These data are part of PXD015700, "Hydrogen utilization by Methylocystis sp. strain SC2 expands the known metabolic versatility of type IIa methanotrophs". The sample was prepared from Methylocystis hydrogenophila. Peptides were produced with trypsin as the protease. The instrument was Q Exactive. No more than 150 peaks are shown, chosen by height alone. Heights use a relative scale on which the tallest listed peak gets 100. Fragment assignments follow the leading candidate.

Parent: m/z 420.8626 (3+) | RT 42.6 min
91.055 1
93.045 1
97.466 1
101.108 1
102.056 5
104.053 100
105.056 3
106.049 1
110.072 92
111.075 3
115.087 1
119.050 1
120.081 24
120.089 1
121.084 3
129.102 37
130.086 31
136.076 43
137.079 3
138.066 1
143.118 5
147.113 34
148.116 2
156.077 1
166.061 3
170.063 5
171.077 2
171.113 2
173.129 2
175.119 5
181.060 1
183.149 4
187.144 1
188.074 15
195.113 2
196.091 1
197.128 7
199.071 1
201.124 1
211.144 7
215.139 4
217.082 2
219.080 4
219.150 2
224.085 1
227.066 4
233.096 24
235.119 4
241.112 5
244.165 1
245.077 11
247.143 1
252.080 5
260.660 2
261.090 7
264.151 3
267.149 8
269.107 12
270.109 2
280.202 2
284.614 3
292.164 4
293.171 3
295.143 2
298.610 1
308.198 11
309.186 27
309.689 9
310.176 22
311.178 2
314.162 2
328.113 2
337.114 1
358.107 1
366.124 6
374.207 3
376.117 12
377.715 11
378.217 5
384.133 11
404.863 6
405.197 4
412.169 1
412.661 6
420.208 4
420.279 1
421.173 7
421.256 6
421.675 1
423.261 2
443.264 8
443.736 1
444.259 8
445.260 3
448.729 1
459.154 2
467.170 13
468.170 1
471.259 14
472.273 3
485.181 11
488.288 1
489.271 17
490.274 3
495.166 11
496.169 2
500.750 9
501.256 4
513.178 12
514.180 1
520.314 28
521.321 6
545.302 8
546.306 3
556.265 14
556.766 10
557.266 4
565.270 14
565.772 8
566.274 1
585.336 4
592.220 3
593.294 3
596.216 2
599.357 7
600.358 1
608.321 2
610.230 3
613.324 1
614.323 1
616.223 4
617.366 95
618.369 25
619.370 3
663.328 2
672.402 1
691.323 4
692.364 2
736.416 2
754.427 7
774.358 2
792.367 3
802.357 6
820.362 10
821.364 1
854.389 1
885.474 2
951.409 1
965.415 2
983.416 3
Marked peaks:
147.113 → y1+ +K
310.176 → y2+ +Y
423.261 → y3+ +L
520.314 → y4+ +P
260.660 → y4++
617.366 → y5+ +P
309.186 → y5++
754.427 → y6+ +H
377.715 → y6++
500.750 → y8++ +DM
565.270 → y9++ +E
261.090 → b2+ +ME
376.117 → b3+ +D
951.409 → b8+
129.102 → y1-H2O+
130.086 → y1-NH3+
292.164 → y2-H2O+
556.265 → y9-H2O++
358.107 → b3-H2O+
233.096 → a2+
183.149 → int PL-CO
195.113 → int PP
211.144 → int PL
217.082 → int ED-CO
227.066 → int ED-H2O
235.119 → int HP
241.112 → int MH-CO
245.077 → int ED
269.107 → int MH
308.198 → int PPL
374.207 → int PLY
384.133 → int DMH
471.259 → int PPLY
513.178 → int EDMH
101.108 → imm(K)
102.056 → imm(E)
104.053 → imm(M)
110.072 → imm(H)
136.076 → imm(Y)
105.056 → imm(M) isotope
111.075 → imm(H) isotope
137.079 → imm(Y) isotope
148.116 → y1+ isotope
270.109 → int MH isotope
309.689 → y5++ isotope
311.178 → y2+ isotope
378.217 → y6++ isotope
501.256 → y8++ isotope
514.180 → int EDMH isotope
521.321 → y4+ isotope
556.766 → y9-H2O++ isotope
557.266 → y9-H2O++ 2nd isotope
565.772 → y9++ isotope
566.274 → y9++ 2nd isotope
618.369 → y5+ isotope
619.370 → y5+ 2nd isotope
First choice: MEDMHPPLYK
Match confidence: very high
Modified residues: none
Chemical formula: C56H85N13O16S2
Intensity explained: 70%
Backbone bonds with an ion: 9 of 9
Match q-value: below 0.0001
Stretches of unproven order: none